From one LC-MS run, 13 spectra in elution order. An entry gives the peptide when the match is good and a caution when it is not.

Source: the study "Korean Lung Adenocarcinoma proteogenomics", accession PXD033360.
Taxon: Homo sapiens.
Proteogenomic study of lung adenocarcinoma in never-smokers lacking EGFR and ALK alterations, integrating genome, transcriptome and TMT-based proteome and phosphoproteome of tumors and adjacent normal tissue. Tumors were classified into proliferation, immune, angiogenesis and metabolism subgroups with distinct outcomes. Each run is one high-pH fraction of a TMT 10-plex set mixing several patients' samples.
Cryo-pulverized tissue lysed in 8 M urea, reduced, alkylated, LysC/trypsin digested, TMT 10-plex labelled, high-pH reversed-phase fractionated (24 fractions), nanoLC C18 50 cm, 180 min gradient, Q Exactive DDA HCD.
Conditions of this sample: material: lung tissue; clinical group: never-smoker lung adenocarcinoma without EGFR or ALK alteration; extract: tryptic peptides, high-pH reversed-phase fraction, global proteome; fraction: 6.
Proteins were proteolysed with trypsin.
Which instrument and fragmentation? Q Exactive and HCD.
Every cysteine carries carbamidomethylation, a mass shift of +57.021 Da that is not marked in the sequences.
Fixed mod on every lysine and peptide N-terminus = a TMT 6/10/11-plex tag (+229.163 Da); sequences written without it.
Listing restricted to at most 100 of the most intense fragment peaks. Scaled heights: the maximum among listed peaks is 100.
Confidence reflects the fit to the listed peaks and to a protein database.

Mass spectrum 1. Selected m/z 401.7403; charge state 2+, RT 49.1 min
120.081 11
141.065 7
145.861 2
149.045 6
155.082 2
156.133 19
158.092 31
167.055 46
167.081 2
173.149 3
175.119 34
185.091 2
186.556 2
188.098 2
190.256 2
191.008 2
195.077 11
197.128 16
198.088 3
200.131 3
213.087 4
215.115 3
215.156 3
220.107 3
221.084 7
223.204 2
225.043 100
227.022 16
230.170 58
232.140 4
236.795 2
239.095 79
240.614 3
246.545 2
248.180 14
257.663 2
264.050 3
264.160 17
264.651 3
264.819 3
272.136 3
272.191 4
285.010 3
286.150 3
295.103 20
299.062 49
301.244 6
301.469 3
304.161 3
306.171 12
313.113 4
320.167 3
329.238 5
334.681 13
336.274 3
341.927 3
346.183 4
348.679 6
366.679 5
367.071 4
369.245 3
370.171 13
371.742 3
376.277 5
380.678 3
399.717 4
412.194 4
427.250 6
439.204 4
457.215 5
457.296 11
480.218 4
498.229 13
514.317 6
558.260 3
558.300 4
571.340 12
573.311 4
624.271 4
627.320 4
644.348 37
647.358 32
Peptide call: no peptide assigned
Neutral mass: 801.466 Da

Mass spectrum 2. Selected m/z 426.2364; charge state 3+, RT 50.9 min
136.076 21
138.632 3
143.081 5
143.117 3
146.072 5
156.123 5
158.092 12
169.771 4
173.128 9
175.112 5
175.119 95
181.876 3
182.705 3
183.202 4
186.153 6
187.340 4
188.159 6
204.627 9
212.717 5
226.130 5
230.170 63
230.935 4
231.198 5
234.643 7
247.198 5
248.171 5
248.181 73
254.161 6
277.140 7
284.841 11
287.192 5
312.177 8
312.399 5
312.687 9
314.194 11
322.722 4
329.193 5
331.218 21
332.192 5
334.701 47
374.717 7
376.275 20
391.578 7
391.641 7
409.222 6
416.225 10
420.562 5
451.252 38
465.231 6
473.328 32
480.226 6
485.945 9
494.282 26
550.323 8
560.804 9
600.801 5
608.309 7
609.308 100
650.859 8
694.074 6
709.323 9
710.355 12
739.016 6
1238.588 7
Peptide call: TYDTVHRR (fairly high, 85%)
Calculated mass: 1275.6887 Da
Explained intensity: 55%
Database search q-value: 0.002
Taxon: Homo sapiens
Neutral mass: 1275.687 Da
Fragment annotation:
| m/z | ion |
|---|---|
| 175.119 | y1 +R |
| 234.643 | y3^2 +HR |
| 334.701 | y5^2 +TV |
| 331.218 | b1 +T |
| 494.282 | b2 +Y |
| 609.308 | b3 +D |
| 710.355 | b4 +T |
| 158.092 | y1-NH3 |
| 314.194 | y2-NH3 |
| 451.252 | y3-NH3 |
| 226.130 | y3-NH3^2 |
| 550.323 | y4-NH3 |
| 465.231 | y7-NH3^2 |
| 420.562 | parent-NH3^3 |
| 136.076 | immonium Y |
| 230.170 | whole tag |

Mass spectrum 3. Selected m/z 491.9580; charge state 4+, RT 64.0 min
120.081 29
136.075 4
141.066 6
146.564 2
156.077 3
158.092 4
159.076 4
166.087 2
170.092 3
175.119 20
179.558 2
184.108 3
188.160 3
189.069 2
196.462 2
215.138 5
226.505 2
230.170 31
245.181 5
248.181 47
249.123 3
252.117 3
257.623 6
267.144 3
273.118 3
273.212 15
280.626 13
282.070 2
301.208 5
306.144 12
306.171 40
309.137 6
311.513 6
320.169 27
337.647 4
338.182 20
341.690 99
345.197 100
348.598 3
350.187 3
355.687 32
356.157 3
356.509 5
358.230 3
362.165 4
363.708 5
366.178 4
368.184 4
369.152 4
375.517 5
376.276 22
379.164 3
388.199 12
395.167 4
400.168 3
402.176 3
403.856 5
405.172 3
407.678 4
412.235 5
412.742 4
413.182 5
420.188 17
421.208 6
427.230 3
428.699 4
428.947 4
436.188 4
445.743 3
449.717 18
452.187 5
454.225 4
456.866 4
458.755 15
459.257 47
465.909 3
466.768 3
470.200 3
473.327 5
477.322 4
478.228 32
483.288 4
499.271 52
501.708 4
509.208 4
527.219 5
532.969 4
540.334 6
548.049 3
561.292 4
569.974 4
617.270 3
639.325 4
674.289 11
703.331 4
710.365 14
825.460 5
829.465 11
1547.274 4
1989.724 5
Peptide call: none found
Neutral mass: 1963.803 Da

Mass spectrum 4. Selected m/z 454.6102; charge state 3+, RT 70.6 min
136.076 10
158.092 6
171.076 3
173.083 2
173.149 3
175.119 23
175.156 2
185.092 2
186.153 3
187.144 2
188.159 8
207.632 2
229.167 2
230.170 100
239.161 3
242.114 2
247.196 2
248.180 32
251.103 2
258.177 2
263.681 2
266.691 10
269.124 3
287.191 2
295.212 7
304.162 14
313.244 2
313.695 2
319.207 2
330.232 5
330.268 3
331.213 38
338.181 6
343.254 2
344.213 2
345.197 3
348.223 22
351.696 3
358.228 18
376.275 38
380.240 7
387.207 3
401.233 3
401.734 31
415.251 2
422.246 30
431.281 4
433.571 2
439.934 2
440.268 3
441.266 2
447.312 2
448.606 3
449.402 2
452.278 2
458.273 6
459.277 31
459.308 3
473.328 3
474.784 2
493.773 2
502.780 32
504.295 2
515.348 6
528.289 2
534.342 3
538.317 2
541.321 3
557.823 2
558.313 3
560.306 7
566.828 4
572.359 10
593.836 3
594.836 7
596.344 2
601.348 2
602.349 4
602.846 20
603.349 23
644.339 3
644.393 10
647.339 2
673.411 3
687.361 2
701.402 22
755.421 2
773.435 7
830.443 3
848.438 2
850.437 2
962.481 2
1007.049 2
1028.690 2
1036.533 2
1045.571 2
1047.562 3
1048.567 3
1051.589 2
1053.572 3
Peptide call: QTIEERK (fairly high, 85%)
Calculated mass: 1360.8080 Da
Explained intensity: 42%
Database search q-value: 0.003
Taxon: Homo sapiens
Neutral mass: 1360.809 Da
Fragment annotation:
| m/z | ion |
|---|---|
| 376.275 | y1 +K |
| 266.691 | y2^2 +R |
| 331.213 | y3^2 +E |
| 452.278 | y5^2 +IE |
| 358.228 | b1 +Q |
| 459.277 | b2 +T |
| 572.359 | b3 +I |
| 701.402 | b4 +E |
| 830.443 | b5 +E |
| 493.773 | b6^2 +R |
| 515.348 | y2-NH3 |
| 258.177 | y2-NH3^2 |
| 644.393 | y3-NH3 |
| 773.435 | y4-NH3 |
| 441.266 | b2-H2O |
| 330.232 | a1 |
| 431.281 | a2 |
| 673.411 | a4 |
| 448.606 | parent-H2O^3 |
| 230.170 | whole tag |

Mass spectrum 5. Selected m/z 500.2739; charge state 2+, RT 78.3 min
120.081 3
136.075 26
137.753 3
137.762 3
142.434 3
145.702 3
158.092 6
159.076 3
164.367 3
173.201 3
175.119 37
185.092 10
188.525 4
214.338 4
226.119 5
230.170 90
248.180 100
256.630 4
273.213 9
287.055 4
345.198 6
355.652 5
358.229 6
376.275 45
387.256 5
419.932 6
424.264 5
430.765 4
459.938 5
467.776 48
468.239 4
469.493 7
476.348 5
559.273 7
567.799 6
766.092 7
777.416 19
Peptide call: none found
Neutral mass: 998.533 Da

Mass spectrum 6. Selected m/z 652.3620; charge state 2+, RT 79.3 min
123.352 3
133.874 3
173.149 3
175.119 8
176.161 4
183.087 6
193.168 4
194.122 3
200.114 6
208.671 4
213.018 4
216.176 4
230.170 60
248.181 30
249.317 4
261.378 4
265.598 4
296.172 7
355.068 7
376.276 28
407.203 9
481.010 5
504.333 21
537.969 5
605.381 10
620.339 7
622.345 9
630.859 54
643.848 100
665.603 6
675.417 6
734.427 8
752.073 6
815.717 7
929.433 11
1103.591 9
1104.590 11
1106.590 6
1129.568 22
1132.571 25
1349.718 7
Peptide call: no peptide assigned
Neutral mass: 1302.709 Da

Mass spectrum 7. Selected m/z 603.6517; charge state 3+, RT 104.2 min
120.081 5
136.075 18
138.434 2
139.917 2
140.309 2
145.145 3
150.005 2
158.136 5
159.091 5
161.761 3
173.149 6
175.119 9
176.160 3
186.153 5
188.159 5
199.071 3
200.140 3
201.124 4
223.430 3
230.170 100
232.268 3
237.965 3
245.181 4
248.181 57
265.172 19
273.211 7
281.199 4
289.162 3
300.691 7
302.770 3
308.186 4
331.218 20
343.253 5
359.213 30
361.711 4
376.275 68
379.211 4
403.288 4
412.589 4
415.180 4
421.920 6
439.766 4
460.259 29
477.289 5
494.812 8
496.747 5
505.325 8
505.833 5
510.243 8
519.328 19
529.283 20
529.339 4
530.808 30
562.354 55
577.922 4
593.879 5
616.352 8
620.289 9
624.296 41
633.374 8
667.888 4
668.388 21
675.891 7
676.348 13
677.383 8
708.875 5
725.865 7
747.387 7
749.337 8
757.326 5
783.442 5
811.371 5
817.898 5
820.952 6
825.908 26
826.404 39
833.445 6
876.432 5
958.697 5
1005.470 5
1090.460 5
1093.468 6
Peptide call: ETCENRLDWK (fairly high, 95%)
Calculated mass: 1807.9293 Da
Explained intensity: 45%
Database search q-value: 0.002
Taxon: Homo sapiens
Neutral mass: 1807.933 Da
Fragment annotation:
| m/z | ion |
|---|---|
| 376.275 | y1 +K |
| 562.354 | y2 +W |
| 677.383 | y3 +D |
| 530.808 | y6^2 +NRL |
| 725.865 | y9^2 +TCE |
| 359.213 | b1 +E |
| 460.259 | b2 +T |
| 620.289 | b3 +C |
| 749.337 | b4 +E |
| 510.243 | b6^2 +NR |
| 624.296 | b8^2 +LD |
| 331.218 | a1 |
| 159.091 | immonium W |
| 230.170 | whole tag |

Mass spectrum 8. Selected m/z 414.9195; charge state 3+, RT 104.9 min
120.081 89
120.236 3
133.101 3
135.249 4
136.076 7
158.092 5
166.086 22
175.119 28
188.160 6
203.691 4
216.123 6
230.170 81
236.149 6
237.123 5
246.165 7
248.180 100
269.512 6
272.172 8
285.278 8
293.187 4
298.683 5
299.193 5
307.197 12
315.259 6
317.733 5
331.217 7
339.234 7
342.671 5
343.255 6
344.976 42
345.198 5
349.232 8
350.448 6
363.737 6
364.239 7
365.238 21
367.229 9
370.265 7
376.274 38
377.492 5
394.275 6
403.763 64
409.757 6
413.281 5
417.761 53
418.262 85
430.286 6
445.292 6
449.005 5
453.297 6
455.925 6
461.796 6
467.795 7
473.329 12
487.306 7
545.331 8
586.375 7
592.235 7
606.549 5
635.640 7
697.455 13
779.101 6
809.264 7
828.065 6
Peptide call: unknown
Neutral mass: 1241.737 Da

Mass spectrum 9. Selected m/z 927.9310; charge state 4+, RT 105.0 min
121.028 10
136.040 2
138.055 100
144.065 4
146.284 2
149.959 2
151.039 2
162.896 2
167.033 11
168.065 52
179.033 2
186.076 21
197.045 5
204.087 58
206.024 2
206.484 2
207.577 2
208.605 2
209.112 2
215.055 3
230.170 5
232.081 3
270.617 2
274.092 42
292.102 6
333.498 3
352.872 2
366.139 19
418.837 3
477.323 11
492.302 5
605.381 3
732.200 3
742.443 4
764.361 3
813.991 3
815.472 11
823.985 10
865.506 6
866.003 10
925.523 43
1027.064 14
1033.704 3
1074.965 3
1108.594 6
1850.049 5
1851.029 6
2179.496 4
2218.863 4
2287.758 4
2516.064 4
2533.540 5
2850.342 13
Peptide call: none found
Neutral mass: 3707.695 Da

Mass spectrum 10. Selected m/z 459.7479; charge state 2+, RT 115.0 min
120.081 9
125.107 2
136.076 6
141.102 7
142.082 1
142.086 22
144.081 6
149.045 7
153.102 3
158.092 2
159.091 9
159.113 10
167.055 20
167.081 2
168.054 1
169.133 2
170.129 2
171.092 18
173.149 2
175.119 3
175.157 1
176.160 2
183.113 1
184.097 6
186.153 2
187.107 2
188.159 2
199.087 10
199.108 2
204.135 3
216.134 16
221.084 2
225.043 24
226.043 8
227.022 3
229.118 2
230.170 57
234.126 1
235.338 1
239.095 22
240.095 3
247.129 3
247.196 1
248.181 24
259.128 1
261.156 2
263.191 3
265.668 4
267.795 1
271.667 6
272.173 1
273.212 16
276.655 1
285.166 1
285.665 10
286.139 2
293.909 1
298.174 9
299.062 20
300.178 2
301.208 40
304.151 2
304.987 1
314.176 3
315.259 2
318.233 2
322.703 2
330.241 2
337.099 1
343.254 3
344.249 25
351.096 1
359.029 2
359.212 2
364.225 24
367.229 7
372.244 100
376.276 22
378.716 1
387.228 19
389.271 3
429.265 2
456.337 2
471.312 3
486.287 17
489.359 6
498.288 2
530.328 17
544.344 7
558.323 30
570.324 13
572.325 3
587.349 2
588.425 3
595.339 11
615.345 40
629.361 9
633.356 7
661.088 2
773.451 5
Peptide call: no reliable match
Neutral mass: 917.481 Da

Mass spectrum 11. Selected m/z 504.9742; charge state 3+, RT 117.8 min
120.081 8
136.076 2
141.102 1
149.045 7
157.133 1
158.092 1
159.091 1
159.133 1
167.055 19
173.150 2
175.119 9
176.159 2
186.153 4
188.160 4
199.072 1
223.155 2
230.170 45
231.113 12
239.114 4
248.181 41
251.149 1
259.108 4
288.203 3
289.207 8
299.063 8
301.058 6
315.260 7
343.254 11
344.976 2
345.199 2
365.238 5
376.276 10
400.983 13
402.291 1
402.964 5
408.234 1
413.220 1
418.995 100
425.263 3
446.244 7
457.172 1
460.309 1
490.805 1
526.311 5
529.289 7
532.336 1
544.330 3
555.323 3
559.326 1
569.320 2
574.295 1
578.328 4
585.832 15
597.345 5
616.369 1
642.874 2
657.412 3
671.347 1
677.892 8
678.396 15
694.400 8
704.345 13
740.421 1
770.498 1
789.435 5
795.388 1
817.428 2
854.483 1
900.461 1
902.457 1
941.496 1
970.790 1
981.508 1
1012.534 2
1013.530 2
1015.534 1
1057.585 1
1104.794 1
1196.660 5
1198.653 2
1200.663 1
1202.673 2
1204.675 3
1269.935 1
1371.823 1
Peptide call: unassigned
Neutral mass: 1511.901 Da

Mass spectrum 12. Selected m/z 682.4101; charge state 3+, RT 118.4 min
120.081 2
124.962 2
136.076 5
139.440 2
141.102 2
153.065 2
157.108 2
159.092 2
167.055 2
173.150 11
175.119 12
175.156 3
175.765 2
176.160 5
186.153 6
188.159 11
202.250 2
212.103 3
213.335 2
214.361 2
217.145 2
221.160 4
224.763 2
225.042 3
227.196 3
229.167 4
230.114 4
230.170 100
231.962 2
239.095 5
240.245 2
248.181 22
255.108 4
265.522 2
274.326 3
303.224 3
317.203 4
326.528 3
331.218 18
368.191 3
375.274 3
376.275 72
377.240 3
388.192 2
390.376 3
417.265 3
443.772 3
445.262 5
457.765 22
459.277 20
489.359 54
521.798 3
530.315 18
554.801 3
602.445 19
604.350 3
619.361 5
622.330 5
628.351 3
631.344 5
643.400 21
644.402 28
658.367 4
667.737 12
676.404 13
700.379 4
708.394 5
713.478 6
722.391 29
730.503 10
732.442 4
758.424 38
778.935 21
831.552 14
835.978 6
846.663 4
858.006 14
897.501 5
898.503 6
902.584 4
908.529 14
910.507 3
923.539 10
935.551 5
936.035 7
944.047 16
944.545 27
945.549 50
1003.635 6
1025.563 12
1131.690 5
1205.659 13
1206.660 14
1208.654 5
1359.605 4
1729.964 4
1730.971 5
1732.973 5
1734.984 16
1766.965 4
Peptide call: unidentified
Neutral mass: 2044.208 Da

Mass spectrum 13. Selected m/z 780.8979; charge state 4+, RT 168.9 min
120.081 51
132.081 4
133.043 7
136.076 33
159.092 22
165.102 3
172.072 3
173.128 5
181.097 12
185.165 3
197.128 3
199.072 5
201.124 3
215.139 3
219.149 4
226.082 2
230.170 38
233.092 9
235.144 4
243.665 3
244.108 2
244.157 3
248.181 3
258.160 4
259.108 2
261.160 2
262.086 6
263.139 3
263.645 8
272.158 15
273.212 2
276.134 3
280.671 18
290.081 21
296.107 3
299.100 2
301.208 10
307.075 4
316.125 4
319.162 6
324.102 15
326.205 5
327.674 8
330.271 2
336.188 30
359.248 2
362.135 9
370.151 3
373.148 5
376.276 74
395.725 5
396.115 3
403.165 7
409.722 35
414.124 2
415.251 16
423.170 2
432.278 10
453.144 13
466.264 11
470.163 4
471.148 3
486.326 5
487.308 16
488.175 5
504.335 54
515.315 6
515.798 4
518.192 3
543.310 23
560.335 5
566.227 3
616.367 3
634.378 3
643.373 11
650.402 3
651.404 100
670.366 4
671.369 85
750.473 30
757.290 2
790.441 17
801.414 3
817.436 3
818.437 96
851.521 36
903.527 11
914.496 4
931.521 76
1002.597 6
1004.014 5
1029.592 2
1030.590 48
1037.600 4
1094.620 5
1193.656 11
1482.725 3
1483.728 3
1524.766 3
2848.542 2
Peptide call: none found
Neutral mass: 3119.562 Da